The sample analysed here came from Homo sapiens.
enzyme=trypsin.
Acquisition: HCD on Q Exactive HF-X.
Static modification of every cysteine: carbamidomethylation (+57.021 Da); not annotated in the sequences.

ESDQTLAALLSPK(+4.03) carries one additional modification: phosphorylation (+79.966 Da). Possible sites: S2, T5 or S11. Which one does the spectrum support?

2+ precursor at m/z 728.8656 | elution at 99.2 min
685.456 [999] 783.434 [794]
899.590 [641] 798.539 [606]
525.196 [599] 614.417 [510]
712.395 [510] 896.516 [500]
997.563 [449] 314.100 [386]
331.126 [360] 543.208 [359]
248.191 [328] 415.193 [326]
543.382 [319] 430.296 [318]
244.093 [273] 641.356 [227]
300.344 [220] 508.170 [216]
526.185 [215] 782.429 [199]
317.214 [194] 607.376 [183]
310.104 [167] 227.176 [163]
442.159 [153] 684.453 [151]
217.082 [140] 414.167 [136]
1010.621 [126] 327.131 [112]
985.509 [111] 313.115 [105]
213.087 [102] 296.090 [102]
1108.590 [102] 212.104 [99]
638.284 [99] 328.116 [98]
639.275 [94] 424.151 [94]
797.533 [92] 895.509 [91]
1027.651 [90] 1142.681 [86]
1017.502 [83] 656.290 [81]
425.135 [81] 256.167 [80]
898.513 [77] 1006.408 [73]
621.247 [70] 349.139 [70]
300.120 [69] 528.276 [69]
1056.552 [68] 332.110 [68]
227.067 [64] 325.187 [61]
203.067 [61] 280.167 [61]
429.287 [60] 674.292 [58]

The modified residue is S11: ESDQTLAALLS(+79.97)PK(+4.03). Fits S11, not T5: y6 at 712.395, y7 at 783.434 and y8 at 896.516. Putting the modification on S11 matches y6 at 712.395, y7 at 783.434 and y8 at 896.516; putting it on S2 does not.

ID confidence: 0.99
What each peak is:
203.067 → SD internal
217.082 → b2
227.176 → LL internal
244.093 → DQ internal
248.191 → y2
256.167 → LAA internal
313.115 → SDQ-H2O internal
314.100 → b3-H2O
317.214 → y3-H3PO4
331.126 → SDQ internal
332.110 → b3
415.193 → y3
430.296 → y4-H3PO4
442.159 → b4-H2O
528.276 → y4
543.208 → b5-H2O
543.382 → y5-H3PO4
614.417 → y6-H3PO4
641.356 → y5
656.290 → b6-H2O
674.292 → b6
685.456 → y7-H3PO4
712.395 → y6
783.434 → y7
798.539 → y8-H3PO4
896.516 → y8
899.590 → y9-H3PO4
997.563 → y9
1027.651 → y10-H3PO4
1108.590 → y10-NH3
1142.681 → y11-H3PO4